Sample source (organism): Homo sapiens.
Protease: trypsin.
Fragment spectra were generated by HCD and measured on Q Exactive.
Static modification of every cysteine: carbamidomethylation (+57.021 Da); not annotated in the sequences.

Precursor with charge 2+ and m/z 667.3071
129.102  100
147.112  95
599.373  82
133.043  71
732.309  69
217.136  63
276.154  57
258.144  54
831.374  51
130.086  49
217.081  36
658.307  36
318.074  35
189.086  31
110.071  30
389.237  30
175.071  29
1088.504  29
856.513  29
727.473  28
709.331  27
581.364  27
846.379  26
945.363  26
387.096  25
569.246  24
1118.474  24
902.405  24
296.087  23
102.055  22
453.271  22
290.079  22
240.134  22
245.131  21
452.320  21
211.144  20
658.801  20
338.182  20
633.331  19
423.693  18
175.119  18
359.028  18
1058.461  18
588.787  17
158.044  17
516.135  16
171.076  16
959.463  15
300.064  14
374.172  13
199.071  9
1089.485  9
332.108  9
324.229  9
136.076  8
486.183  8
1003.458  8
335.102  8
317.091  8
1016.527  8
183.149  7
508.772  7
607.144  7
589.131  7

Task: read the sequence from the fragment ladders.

The precursor, m/z 667.3071 with charge state 2+, has neutral mass 1332.600 Da.

y ions, from the C-terminus, starting at water plus a proton (19.018):
y1 147.112: +128.094 = K
y2 276.154: +129.042 = E
y3 389.237: +113.083 = L/I
y5 599.373: +210.136 = a gap, perhaps L/I + P
y6 727.473: +128.100 = K
y7 856.513: +129.040 = E
From: last y ion; to: whole peptide (MH+); difference: 477.09 = a gap that this step does not resolve

With a proton (1.007) as the starting point, the b ladder from the N-terminus reads:
b1 158.044: +157.037 = E with the terminal +27.99
b2 318.074: +160.030 = C(+57.02)
b4 607.144: +289.070 = a gap, perhaps C(+57.02) + E
b ion 1058.461: +451.317 = a gap that this step does not resolve
Going from the last b ion to the whole peptide (MH+ minus water): 257.14 = a gap, perhaps A + W, or E + K, or R + T

Joining the ladders at b 318.074 and y 856.513: 160.03 = C(+57.02)

Reading, N- to C-terminus: [Formyl]-ECCEK<gap 210.136>LEK (unresolved stretches are given as masses). Mass does not tell L from I, so L stands for either.

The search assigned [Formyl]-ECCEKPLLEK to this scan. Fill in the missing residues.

Gap 210.136 -> PL (210.137)
Calculated mass 1332.605 Da; observed 1332.600 Da.

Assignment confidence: high, 85%
Fragment assignments:
147.112 y1
276.154 y2
389.237 y3
599.373 y5
727.473 y6
856.513 y7
508.772 y8^2
588.787 y9^2
158.044 b1
318.074 b2
607.144 b4
1058.461 b8
129.102 y1-H2O
130.086 y1-NH3
258.144 y2-H2O
581.364 y5-H2O
300.064 b2-H2O
589.131 b4-H2O
290.079 a2
658.307 prec-H2O^2
658.801 prec-NH3^2
324.229 internal-PLL
452.320 internal-KPLL
453.271 internal-PLLE
102.055 E immonium
133.043 C(cam) immonium